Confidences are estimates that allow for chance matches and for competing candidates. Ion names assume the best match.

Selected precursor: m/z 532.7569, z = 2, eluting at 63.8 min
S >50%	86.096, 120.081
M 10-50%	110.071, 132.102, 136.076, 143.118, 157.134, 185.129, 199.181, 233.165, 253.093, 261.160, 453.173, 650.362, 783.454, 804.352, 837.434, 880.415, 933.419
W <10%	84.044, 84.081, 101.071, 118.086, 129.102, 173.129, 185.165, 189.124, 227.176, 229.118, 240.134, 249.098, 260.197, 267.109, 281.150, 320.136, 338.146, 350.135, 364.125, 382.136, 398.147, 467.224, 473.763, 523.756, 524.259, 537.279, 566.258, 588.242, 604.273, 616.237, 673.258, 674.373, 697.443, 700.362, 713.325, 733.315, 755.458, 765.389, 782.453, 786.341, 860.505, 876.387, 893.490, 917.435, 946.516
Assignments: {"84.044": "immonium E-H2O", "86.096": "immonium L/I", "110.071": "immonium H", "120.081": "immonium F", "132.102": "y1", "136.076": "immonium Y", "157.134": "internal LA-CO", "185.129": "internal LA", "189.124": "y2", "233.165": "a2", "249.098": "internal EH-H2O", "253.093": "internal HD", "261.160": "b2", "267.109": "internal EH", "320.136": "internal AEH-H2O", "338.146": "internal AEH", "364.125": "internal EHD-H2O", "382.136": "internal EHD", "453.173": "internal AEHD", "523.756": "prec-H2O++", "524.259": "prec-H2O++ isotope", "604.273": "y5", "713.325": "b6", "733.315": "y6", "786.341": "y7-H2O", "804.352": "y7", "876.387": "b7", "917.435": "y8", "933.419": "b8"}
Best match: FLAEHDYGL (confidence 0.99)
Mods: none
Formula: C50H69N11O15
Precursor mass error: +1.7 ppm
Cleavages seen: 7 of 8
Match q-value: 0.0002
Taxon: Homo sapiens
Observed mass: 1063.499 Da
Residues whose order the peaks leave open: H5-D6

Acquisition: Sample origin: Homo sapiens. The sample: run type: fraction series; strain: SK-N-MC expressing HLA-A*02:01; material: cells; health: Ewing sarcoma; treatment: interferon gamma; dose: 100 IU/mL; time: 24 h; extract: HLA class I peptides (bb7.2 immunoprecipitation); fraction: 1. Protease: none. Note that the data were acquired on Orbitrap Fusion with HCD fragmentation.